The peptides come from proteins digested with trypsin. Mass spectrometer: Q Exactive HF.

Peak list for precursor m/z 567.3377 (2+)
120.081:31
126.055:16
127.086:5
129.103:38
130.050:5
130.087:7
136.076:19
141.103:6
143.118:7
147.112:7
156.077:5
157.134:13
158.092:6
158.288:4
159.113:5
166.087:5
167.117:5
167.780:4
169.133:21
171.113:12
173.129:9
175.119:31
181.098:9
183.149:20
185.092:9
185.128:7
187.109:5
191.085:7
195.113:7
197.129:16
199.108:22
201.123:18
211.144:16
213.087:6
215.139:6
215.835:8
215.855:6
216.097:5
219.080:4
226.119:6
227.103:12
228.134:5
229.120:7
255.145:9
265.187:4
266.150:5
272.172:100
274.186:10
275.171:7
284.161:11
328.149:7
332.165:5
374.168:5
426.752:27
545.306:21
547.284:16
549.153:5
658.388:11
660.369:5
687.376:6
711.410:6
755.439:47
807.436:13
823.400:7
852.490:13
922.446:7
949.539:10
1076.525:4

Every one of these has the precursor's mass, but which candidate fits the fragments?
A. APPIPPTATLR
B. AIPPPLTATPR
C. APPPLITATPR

Answer: B
b and y ions matched: 4 for A, 9 for B and 5 for C.

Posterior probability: 99%
What each peak is: y(1) at 175.119 | y(2) at 272.172 | y(5) at 545.306 | y(6) at 658.388 | y(7) at 755.439 | y(8) at 852.490 | y(8)++ at 426.752 | y(9) at 949.539 | b(2) at 185.128 | y(1)-NH3 at 158.092 | y(2)-NH3 at 255.145 | b(2)-H2O at 167.117 | a(2) at 157.134